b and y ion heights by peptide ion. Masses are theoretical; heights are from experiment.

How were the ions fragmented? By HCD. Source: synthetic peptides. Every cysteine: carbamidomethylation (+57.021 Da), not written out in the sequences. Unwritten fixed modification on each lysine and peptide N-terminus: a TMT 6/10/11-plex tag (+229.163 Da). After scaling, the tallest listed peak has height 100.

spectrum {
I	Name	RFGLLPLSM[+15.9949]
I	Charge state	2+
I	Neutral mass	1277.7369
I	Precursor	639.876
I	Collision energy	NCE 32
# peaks
166.053 (rel. int. 28) y1
253.085 (rel. int. 66) y2
352.226 (rel. int. 3) b4++
386.271 (rel. int. 7) b1
408.768 (rel. int. 31) b5++
457.295 (rel. int. 69) b6++
463.222 (rel. int. 59) y4
513.837 (rel. int. 79) b7++
557.353 (rel. int. 90) b8++
576.306 (rel. int. 7) y5
590.361 (rel. int. 3) b3
703.445 (rel. int. 17) b4
816.529 (rel. int. 100) b5
1026.666 (rel. int. 38) b7
1113.698 (rel. int. 14) b8
}

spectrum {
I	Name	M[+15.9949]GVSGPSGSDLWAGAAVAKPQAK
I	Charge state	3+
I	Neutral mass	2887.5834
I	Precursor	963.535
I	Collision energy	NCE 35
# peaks
376.276 (rel. int. 26) y1
377.206 (rel. int. 5) b1
434.227 (rel. int. 3) b2
447.313 (rel. int. 14) y2
515.345 (rel. int. 7) y5++
533.295 (rel. int. 12) b3
550.863 (rel. int. 9) y6++
575.371 (rel. int. 4) y3
600.397 (rel. int. 8) y7++
620.328 (rel. int. 10) b4
635.916 (rel. int. 7) y8++
671.435 (rel. int. 10) y9++
672.424 (rel. int. 100) y4
677.349 (rel. int. 10) b5
699.945 (rel. int. 10) y10++
735.464 (rel. int. 9) y11++
828.503 (rel. int. 7) y12++
861.434 (rel. int. 3) b7
885.046 (rel. int. 5) y13++
918.455 (rel. int. 2) b8
1005.487 (rel. int. 2) b9
1014.586 (rel. int. 2) y16++
1029.682 (rel. int. 17) y5
1100.719 (rel. int. 21) y6
1106.628 (rel. int. 3) y18++
1109.091 (rel. int. 3) b19++
1120.514 (rel. int. 20) b10
1135.139 (rel. int. 4) y19++
1178.655 (rel. int. 3) y20++
1199.788 (rel. int. 12) y7
1233.598 (rel. int. 15) b11
1256.700 (rel. int. 3) y22++
1270.825 (rel. int. 10) y8
1341.862 (rel. int. 4) y9
1398.883 (rel. int. 16) y10
1419.678 (rel. int. 2) b12
1469.920 (rel. int. 13) y11
1490.715 (rel. int. 2) b13
1656.000 (rel. int. 3) y12
}

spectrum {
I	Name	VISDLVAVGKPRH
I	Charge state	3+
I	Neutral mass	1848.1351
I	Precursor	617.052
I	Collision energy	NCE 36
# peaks
156.077 (rel. int. 47) y1
312.178 (rel. int. 2) y2
329.239 (rel. int. 38) b1
383.748 (rel. int. 2) y4++
409.231 (rel. int. 17) y3
412.259 (rel. int. 5) y5++
442.323 (rel. int. 17) b2
461.793 (rel. int. 6) y6++
497.311 (rel. int. 11) y7++
529.355 (rel. int. 7) b3
546.846 (rel. int. 5) y8++
603.388 (rel. int. 41) y9++
644.382 (rel. int. 100) b4
660.901 (rel. int. 3) y10++
704.417 (rel. int. 12) y11++
720.963 (rel. int. 22) b10++
757.466 (rel. int. 58) b5
760.959 (rel. int. 20) y12++
766.489 (rel. int. 5) y4
769.490 (rel. int. 6) b11++
823.510 (rel. int. 25) y5
856.534 (rel. int. 28) b6
922.578 (rel. int. 14) y6
927.571 (rel. int. 15) b7
993.616 (rel. int. 21) y7
1026.640 (rel. int. 4) b8
1092.684 (rel. int. 7) y8
1205.768 (rel. int. 2) y9
1407.827 (rel. int. 2) y11
}

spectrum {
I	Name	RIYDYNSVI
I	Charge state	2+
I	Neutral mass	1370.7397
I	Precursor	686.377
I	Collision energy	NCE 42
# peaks
132.102 (rel. int. 6) y1
231.170 (rel. int. 5) y2
386.271 (rel. int. 10) b1
389.226 (rel. int. 100) b4++
470.758 (rel. int. 10) b5++
499.355 (rel. int. 2) b2
527.780 (rel. int. 38) b6++
571.296 (rel. int. 10) b7++
662.419 (rel. int. 3) b3
777.446 (rel. int. 28) b4
940.509 (rel. int. 6) b5
1054.552 (rel. int. 7) b6
1141.584 (rel. int. 4) b7
}

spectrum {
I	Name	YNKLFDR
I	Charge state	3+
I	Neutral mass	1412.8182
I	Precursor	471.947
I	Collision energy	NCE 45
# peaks
175.119 (rel. int. 100) y1
290.146 (rel. int. 6) y2
393.234 (rel. int. 19) b1
432.771 (rel. int. 24) b3++
437.214 (rel. int. 8) y3
454.282 (rel. int. 1) y5++
489.313 (rel. int. 4) b4++
507.276 (rel. int. 15) b2
511.303 (rel. int. 2) y6++
550.298 (rel. int. 8) y4
620.361 (rel. int. 4) b6++
}

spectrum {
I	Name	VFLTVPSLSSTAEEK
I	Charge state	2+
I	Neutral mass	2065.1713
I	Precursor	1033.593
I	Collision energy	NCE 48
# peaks
329.239 (rel. int. 100) b1
376.276 (rel. int. 20) y1
476.307 (rel. int. 86) b2
505.318 (rel. int. 12) y2
589.391 (rel. int. 46) b3
634.361 (rel. int. 5) y3
690.439 (rel. int. 27) b4
705.398 (rel. int. 6) y4
789.507 (rel. int. 4) b5
806.446 (rel. int. 3) y5
893.478 (rel. int. 2) y6
980.510 (rel. int. 2) y7
1277.679 (rel. int. 3) y10
}

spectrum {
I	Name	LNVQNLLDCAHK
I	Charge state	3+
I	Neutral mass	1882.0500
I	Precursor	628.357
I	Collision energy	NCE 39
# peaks
257.171 (rel. int. 34) y2++
292.690 (rel. int. 7) y3++
343.254 (rel. int. 38) b1
372.705 (rel. int. 6) y4++
376.276 (rel. int. 100) y1
430.218 (rel. int. 4) y5++
457.297 (rel. int. 91) b2
486.760 (rel. int. 2) y6++
513.335 (rel. int. 57) y2
556.366 (rel. int. 58) b3
584.372 (rel. int. 23) y3
684.424 (rel. int. 60) b4
744.402 (rel. int. 18) y4
798.467 (rel. int. 88) b5
859.429 (rel. int. 25) y5
911.551 (rel. int. 21) b6
972.513 (rel. int. 11) y6
1024.635 (rel. int. 3) b7
1085.598 (rel. int. 2) y7
1139.662 (rel. int. 8) b8
}

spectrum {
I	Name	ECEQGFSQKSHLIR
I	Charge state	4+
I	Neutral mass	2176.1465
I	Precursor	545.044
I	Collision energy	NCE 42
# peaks
175.119 (rel. int. 51) y1
269.677 (rel. int. 6) y4++
288.203 (rel. int. 13) y2
313.193 (rel. int. 3) y5++
359.213 (rel. int. 70) b1
399.914 (rel. int. 9) y8+++
401.287 (rel. int. 26) y3
491.822 (rel. int. 26) y6++
519.243 (rel. int. 100) b2
538.346 (rel. int. 15) y4
555.851 (rel. int. 16) y7++
599.367 (rel. int. 72) y8++
625.378 (rel. int. 23) y5
648.286 (rel. int. 59) b3
672.901 (rel. int. 18) y9++
701.412 (rel. int. 56) y10++
765.441 (rel. int. 5) y11++
776.345 (rel. int. 15) b4
833.366 (rel. int. 26) b5
}

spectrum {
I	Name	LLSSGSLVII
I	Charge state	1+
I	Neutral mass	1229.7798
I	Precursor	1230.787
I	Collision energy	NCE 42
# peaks
343.254 (rel. int. 100) b1
456.338 (rel. int. 41) b2
543.370 (rel. int. 29) b3
630.402 (rel. int. 16) b4
687.424 (rel. int. 23) b5
774.456 (rel. int. 40) b6
887.540 (rel. int. 11) b7
}

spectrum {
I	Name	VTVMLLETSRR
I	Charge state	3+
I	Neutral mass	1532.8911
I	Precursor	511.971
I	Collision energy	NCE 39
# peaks
166.114 (rel. int. 2) y2++
175.119 (rel. int. 67) y1
209.630 (rel. int. 3) y3++
260.154 (rel. int. 35) y4++
324.675 (rel. int. 9) y5++
329.239 (rel. int. 15) b1
331.220 (rel. int. 2) y2
381.217 (rel. int. 17) y6++
418.252 (rel. int. 6) y3
430.286 (rel. int. 33) b2
437.759 (rel. int. 8) y7++
503.279 (rel. int. 15) y8++
519.300 (rel. int. 17) y4
529.355 (rel. int. 94) b3
552.813 (rel. int. 4) y9++
603.337 (rel. int. 24) y10++
648.342 (rel. int. 17) y5
660.395 (rel. int. 100) b4
680.397 (rel. int. 15) b10++
761.426 (rel. int. 11) y6
773.479 (rel. int. 43) b5
874.510 (rel. int. 4) y7
886.563 (rel. int. 6) b6
1005.551 (rel. int. 2) y8
1015.606 (rel. int. 3) b7
1205.667 (rel. int. 1) y10
}

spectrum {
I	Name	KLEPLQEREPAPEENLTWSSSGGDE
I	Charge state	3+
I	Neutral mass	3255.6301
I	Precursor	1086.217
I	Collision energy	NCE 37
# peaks
148.060 (rel. int. 57) y1
263.087 (rel. int. 67) y2
294.218 (rel. int. 9) b1++
320.109 (rel. int. 27) y3
350.760 (rel. int. 8) b2++
377.130 (rel. int. 41) y4
415.281 (rel. int. 71) b3++
463.807 (rel. int. 13) b4++
464.162 (rel. int. 53) y5
520.349 (rel. int. 17) b5++
551.194 (rel. int. 28) y6
584.379 (rel. int. 10) b6++
587.428 (rel. int. 72) b1
638.226 (rel. int. 28) y7
648.900 (rel. int. 11) b7++
700.512 (rel. int. 36) b2
726.951 (rel. int. 27) b8++
791.472 (rel. int. 35) b9++
824.306 (rel. int. 10) y8
829.555 (rel. int. 91) b3
839.998 (rel. int. 21) b10++
875.517 (rel. int. 83) b11++
988.565 (rel. int. 33) b13++
1053.086 (rel. int. 39) b14++
1110.107 (rel. int. 100) b15++
1166.649 (rel. int. 38) b16++
1217.173 (rel. int. 32) b17++
}